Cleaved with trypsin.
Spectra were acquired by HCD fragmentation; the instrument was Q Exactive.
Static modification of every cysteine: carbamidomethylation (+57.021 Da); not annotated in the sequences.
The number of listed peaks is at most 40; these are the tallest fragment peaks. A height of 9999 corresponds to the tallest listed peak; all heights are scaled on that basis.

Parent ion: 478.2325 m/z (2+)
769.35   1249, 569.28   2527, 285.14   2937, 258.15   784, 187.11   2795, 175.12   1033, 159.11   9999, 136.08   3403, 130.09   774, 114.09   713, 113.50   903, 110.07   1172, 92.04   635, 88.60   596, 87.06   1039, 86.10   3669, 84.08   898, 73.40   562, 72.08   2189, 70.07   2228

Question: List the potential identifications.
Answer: SVAEHQER - 0.95

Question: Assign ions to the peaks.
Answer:
ion	m/z
a2	159.11
y4++	285.14
b2	187.11
y4	569.28
imm V	72.08
y6	769.35
imm H	110.07
y1	175.12
b3	258.15

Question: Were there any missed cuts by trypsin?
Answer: No.